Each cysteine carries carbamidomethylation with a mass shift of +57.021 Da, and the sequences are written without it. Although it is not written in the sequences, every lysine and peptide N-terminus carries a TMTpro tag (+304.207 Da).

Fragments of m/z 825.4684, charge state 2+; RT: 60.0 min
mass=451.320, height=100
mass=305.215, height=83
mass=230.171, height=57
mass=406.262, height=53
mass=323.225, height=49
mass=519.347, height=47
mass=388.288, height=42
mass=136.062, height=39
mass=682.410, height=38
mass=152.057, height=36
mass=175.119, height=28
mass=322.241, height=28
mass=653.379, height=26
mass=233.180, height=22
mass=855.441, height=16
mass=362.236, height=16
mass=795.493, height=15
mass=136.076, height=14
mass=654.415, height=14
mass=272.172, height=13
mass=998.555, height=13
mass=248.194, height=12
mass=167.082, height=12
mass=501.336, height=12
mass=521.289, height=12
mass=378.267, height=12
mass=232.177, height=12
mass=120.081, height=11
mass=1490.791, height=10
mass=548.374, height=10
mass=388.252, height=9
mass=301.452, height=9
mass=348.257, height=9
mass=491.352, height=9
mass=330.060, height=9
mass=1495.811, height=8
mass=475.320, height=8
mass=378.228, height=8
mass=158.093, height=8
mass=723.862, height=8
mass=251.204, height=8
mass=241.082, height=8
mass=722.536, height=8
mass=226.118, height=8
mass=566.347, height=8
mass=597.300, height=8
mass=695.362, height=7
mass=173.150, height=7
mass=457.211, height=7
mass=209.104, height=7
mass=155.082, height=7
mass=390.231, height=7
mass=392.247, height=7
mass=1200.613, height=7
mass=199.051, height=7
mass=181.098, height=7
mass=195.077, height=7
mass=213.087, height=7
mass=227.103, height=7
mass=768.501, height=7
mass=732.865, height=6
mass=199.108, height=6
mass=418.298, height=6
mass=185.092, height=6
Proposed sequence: TLYISDSDK (prob. 0.99)
PTMs: only the fixed ones
Calculated mass: 1648.9169 Da
Error: +3.2 ppm
Matched intensity: 40%
Precursor neutral mass: 1648.922 Da
Ions assigned:
y1	451.320
y2	566.347
y3	653.379
y5	855.441
b1	406.262
b2	519.347
b3	682.410
b4	795.493
b2-H2O	501.336
a1	378.267
a2	491.352
a3	654.415
Imm-Y	136.076
cleaved tag	305.215

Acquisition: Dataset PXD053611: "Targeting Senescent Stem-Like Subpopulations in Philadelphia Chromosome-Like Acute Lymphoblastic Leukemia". The sample was sourced from Mus musculus. Sample details: run type: fraction series; material: leukemia cells from xenograft; health: CRLF2-rearranged Ph-like B-cell acute lymphoblastic leukemia; treatment: ruxolitinib in vivo; extract: TiO2 phosphopeptide enrichment; mixed channels: ruxolitinib 0, 3, 7, 28, 56 days in two xenograft models; fraction: 11. Proteins were proteolysed with trypsin. Spectra were recorded on Q Exactive HF using HCD fragmentation.